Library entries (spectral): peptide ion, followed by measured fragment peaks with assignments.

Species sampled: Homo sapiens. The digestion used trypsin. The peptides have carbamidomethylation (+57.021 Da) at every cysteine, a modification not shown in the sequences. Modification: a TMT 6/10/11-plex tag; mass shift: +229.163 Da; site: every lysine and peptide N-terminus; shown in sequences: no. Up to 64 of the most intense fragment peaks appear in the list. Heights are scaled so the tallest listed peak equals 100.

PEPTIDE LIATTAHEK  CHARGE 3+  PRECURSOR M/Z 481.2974
(110.072,100) immonium H
(166.061,2)
(176.159,2)
(181.108,3) internal-AH-CO
(185.092,1)
(188.160,1)
(192.077,3)
(209.103,5) internal-AH
(230.170,31) tag ion
(239.115,4) internal-HE-CO
(248.181,1)
(249.099,2) internal-HE-H2O
(267.109,6) internal-HE
(303.683,2)
(315.260,8) a1
(321.692,10) y3++
(343.254,23) b1
(344.215,6)
(356.234,1)
(375.275,2)
(376.276,37) y1
(428.344,4) a2
(453.277,4)
(456.338,30) b2
(487.310,8) y2-H2O
(499.382,2) a3
(505.319,60) y2
(527.296,1)
(527.375,28) b3
(584.393,4)
(600.433,2) a4
(610.412,14) b4-H2O
(628.423,21) b4
(642.378,18) y3
(667.434,3)
(685.444,6)
(693.452,3)
(701.474,4) a5
(711.462,17) b5-H2O
(713.416,6) y4
(729.472,16) b5
(756.484,2)
(772.517,2) a6
(782.494,8) b6-H2O
(800.511,11) b6
(814.465,2) y5
Estimated confidence: secure, 99%

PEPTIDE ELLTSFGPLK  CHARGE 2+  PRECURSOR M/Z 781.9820
(104.560,5)
(122.201,6)
(131.326,6)
(132.239,6)
(138.115,6)
(169.079,6)
(180.720,6)
(230.170,100) tag ion
(331.221,12) a1
(336.624,6)
(359.212,85) b1
(376.276,65) y1
(444.302,24) a2
(472.296,57) b2
(514.173,6)
(546.048,6)
(557.387,7) a3
(585.382,38) b3
(586.411,38) y3
(643.437,54) y4
(686.430,24) b4
(703.394,7)
(755.452,8) b5-H2O
(773.462,30) b5
(790.502,26) y5
(877.525,24) y6
(977.559,24) b7
(1074.324,8)
(1091.664,10) y8
(1405.826,10)
(1406.860,8)
Estimated confidence: secure, 99%

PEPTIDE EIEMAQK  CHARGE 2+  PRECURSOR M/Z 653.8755
(146.421,6)
(148.432,5)
(167.815,5)
(173.150,7)
(176.160,6)
(183.272,5)
(188.159,4)
(214.404,5)
(230.170,100) tag ion
(331.218,25) a1
(344.979,5)
(359.212,50) b1
(376.277,29) y1
(384.348,6)
(386.378,6)
(472.297,31) b2
(504.334,24) y2
(541.986,5)
(575.372,27) y3
(601.339,55) b3
(706.410,24) y4
(732.379,25) b4
(803.419,29) b5
(835.456,25) y5
(889.459,6)
(948.533,18) y6
(949.490,10)
(1131.604,6)
(1148.616,25)
(1152.627,22)
Estimated confidence: secure, 99%

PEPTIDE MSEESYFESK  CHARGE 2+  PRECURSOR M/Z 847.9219
(132.106,3)
(136.076,3) immonium Y
(155.186,3)
(173.149,4)
(188.160,4)
(217.082,3) internal-SE
(230.170,100) tag ion
(289.690,3)
(333.216,16) a1
(361.211,6) b1
(376.274,10) y1
(388.547,3)
(448.242,5) b2
(463.307,21) y2
(577.285,12) b3
(592.350,13) y3
(678.327,5)
(706.326,18) b4
(739.417,12) y4
(758.046,3)
(765.357,4)
(793.355,10) b5
(928.426,4) a6
(938.416,3) b6-H2O
(956.425,7) b6
(989.514,14) y6
(1118.552,5) y7
(1232.532,11) b8
(1334.633,5) y9
(1495.942,3)
(1519.698,3)
(1536.709,12)
(1539.724,6)
(1540.706,5)
Estimated confidence: secure, 99%

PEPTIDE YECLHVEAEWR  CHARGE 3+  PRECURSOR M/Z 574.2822
(102.055,1) immonium E
(110.072,100) immonium H
(112.087,4) immonium R-NH3
(115.087,1)
(116.017,6)
(116.071,2)
(133.043,7) immonium C(cam)
(136.076,5) immonium Y
(158.092,8) y1-NH3
(166.061,1)
(175.119,20) y1
(188.159,1)
(201.087,1) internal-EA
(201.125,1)
(209.140,6) internal-HV-CO
(225.220,1)
(226.117,1)
(230.170,19) tag ion
(237.135,4) internal-HV
(298.119,4)
(299.150,2)
(312.119,1)
(315.258,6)
(327.145,4)
(343.254,7)
(344.171,10) y2-NH3
(348.168,1)
(361.199,25) y2
(365.240,1) a1
(376.274,2)
(389.181,1)
(393.235,5) b1
(452.732,4)
(466.728,6) b5++
(494.279,4) a2
(522.275,19) b2
(539.303,6)
(561.279,12) y4
(568.368,1)
(591.297,9)
(654.313,15) a3
(659.353,1)
(672.312,4) y5-H2O
(682.306,40) b3
(690.320,21) y5
(704.379,2)
(731.431,4)
(767.395,15) a4
(789.390,25) y6
(794.399,1)
(795.391,24) b4
(805.414,7)
(926.452,7) y7
(932.455,1) b5
(989.572,2)
(990.539,1)
(993.539,1)
(1039.522,1)
Estimated confidence: secure, 99%

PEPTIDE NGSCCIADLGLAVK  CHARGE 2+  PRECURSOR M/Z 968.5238
(100.317,8)
(140.901,8)
(142.842,8)
(184.033,9)
(186.595,8)
(204.852,8)
(225.027,13)
(230.170,100) tag ion
(245.069,9)
(272.637,10)
(303.483,8)
(344.211,19) b1
(357.084,8)
(376.276,61) y1
(475.343,13) y2
(519.703,8)
(546.378,15) y3
(716.486,40) y5
(732.563,10)
(808.331,37) b5
(829.572,18) y6
(876.662,9)
(910.158,10)
(921.404,11) b6
(922.806,10)
(992.455,12) b7
(1107.476,53) b8
(1771.926,10)
(1777.887,13)
Estimated confidence: secure, 99%